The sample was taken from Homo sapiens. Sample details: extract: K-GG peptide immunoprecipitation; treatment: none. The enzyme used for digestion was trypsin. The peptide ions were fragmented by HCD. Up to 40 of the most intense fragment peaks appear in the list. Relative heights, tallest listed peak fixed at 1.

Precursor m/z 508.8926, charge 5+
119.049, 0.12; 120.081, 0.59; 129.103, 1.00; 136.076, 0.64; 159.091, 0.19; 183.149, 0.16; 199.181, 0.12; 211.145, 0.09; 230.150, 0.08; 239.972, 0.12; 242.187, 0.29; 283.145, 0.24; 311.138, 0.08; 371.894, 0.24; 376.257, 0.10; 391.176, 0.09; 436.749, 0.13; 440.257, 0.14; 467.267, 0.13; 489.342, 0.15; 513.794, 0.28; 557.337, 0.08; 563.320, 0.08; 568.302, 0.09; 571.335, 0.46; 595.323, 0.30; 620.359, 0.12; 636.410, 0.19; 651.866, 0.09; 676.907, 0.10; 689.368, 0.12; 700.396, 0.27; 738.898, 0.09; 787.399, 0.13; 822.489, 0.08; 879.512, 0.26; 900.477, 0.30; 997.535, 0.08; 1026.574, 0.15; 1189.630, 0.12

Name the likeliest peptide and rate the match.
LKPGLEKDFLPLYFGWFLTKK, near certain

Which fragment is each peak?
mz,ion
376.26,y(3) +TKK
489.34,y(4) +L
636.41,y(5) +F
822.49,y(6) +W
879.51,y(7) +G
440.26,y(7)²⁺
1026.57,y(8) +F
513.79,y(8)²⁺
595.32,y(9)²⁺ +Y
651.87,y(10)²⁺ +L
700.40,y(11)²⁺ +P
467.27,y(11)³⁺
242.19,b(2) +LK
571.34,b(10)²⁺
129.10,y(1)-H2O
183.15,internal-LP-CO
211.15,internal-LP
230.15,internal-TK
283.15,internal-YF-CO
311.14,internal-YF
391.18,internal-FGW
120.08,immonium F
136.08,immonium Y
159.09,immonium W

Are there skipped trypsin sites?
Uncut after K7 and K20; total 2.

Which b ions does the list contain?
b2 and b10.

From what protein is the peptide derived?
2',3'-cyclic-nucleotide 3'-phosphodiesterase (CNP, P09543), residues 177 to 197.